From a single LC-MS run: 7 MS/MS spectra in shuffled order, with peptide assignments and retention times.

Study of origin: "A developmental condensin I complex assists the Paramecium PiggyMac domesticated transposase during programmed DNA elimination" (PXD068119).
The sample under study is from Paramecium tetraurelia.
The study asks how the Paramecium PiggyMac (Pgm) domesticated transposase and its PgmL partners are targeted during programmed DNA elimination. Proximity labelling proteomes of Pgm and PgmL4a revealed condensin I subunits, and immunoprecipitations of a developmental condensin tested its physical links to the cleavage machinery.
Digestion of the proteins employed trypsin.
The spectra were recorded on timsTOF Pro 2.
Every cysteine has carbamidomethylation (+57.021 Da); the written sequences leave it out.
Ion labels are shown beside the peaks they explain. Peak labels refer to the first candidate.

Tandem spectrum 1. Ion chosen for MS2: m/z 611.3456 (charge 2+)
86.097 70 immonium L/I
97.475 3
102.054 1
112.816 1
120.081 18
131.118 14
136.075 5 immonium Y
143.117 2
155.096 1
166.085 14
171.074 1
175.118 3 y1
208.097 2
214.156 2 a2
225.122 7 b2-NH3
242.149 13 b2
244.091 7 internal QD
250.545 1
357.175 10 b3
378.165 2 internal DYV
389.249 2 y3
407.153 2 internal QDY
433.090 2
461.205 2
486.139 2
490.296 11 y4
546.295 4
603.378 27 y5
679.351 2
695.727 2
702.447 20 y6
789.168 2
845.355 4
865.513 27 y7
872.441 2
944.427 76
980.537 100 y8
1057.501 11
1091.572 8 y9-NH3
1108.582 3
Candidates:
- IQDYVLTTIR: high
RT: 53.1 min

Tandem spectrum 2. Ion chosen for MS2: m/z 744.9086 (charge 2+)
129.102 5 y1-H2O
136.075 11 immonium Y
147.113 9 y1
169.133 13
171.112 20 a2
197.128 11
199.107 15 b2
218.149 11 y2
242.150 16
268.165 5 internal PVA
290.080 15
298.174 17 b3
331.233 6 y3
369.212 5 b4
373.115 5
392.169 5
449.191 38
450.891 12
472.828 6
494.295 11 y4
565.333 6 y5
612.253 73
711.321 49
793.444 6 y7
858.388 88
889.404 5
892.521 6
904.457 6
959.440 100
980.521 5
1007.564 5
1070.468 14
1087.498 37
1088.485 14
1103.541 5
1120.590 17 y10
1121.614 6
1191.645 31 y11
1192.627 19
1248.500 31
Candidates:
- TPVANNVDLAYLAK: high
RT: 56.1 min

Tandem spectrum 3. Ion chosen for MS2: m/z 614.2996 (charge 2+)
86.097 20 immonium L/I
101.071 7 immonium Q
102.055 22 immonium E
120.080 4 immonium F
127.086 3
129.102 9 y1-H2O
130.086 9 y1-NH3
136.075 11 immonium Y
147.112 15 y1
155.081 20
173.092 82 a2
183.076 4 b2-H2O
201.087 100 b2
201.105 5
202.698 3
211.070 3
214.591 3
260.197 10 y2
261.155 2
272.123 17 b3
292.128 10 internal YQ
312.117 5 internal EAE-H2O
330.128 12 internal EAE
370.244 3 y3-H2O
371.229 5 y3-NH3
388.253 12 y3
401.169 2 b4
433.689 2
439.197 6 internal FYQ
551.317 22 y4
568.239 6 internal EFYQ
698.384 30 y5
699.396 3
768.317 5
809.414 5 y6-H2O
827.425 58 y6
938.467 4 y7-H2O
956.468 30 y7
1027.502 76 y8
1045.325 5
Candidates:
- AEAEEFYQIK: high
RT: 43.2 min

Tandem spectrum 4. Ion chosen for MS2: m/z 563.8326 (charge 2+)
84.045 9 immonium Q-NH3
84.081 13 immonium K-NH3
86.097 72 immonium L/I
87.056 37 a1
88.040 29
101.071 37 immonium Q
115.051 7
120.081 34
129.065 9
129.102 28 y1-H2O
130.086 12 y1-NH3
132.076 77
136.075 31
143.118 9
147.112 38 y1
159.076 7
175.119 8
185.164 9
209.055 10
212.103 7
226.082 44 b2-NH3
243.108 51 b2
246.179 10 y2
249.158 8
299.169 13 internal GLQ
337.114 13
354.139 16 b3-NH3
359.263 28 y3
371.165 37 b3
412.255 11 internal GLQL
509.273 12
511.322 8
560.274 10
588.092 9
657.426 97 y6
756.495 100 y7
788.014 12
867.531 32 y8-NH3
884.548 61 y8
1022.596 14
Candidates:
- NQQVGLQLVK: high
RT: 40.2 min

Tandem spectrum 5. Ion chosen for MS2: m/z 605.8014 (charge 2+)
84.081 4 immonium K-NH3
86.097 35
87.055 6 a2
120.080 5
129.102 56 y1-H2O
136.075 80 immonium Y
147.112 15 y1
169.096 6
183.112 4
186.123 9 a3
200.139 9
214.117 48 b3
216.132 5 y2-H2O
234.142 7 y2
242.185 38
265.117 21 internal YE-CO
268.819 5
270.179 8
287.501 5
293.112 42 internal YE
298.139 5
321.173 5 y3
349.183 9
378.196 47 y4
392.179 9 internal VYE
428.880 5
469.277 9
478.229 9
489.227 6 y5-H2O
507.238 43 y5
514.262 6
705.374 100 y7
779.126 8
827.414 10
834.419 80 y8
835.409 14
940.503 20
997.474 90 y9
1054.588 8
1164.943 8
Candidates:
- GGVYEVVEGSSK: high
RT: 34.4 min

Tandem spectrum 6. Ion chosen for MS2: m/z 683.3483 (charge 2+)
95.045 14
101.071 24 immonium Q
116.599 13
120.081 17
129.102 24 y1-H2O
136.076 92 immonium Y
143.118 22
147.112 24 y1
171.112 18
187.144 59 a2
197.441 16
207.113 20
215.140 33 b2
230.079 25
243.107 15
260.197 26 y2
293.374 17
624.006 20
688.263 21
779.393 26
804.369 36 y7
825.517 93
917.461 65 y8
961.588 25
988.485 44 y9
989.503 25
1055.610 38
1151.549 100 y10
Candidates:
- ITYALEDDGQIK: high
RT: 45.6 min

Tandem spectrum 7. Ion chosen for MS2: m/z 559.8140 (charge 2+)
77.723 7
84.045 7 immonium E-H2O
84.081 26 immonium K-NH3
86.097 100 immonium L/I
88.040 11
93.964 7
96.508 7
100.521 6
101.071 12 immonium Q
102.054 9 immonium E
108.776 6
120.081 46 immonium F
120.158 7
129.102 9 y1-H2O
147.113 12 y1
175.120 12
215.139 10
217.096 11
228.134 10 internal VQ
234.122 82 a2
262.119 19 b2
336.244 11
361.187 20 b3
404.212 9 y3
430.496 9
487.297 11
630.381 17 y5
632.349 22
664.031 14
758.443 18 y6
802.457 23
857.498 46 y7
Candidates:
- NFVQLLQEK: high
RT: 56.2 min